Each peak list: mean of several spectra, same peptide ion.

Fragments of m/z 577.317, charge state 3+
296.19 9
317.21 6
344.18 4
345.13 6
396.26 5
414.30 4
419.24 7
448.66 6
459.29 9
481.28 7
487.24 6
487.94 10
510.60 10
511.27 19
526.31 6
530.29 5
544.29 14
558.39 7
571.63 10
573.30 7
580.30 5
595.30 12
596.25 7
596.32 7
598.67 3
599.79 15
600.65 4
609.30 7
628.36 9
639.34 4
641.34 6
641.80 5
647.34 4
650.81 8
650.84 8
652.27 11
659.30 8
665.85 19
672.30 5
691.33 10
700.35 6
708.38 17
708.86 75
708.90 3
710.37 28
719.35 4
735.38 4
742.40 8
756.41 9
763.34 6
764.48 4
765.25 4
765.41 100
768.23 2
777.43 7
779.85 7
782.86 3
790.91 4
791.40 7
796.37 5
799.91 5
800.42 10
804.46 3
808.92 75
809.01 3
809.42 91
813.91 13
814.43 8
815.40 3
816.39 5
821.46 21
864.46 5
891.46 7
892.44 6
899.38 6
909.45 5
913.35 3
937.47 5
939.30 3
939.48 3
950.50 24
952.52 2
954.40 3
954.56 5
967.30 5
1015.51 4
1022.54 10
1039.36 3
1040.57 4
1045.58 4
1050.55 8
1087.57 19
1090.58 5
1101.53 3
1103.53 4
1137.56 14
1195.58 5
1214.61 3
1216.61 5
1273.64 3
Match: LSISLEHEILDYLGK
Estimated probability: 0.99
Modifications: none
Theoretical neutral mass: 1728.9298 Da
Matched intensity: 54%
Bonds covered: 10 of 14
Stretches of unproven order: S4-L5, D11-Y12, L13-K15
Fragment annotation: {"y(3)": 317.21, "y(5)": 595.30, "y(6)": 708.38, "y(7)": 821.46, "y(8)": 950.50, "y(9)": 1087.57, "y(9)++": 544.29, "y(10)": 1216.61, "y(12)++": 708.86, "y(13)++": 765.41, "y(13)+++": 510.60, "y(14)++": 808.92, "b(8)": 909.45, "b(9)": 1022.54, "y(7)-NH3": 804.46, "y(10)-H2O++": 599.79, "y(12)-NH3++": 700.35, "y(13)-H2O++": 756.41, "y(14)-H2O++": 799.91, "y(14)-NH3++": 800.42, "b(3)-H2O": 296.19, "b(8)-H2O": 891.46, "precursor-NH3+++": 571.63, "y(14)++ isotope": 809.42}

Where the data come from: This sample is of Zea mays origin. Fragmentation = CID.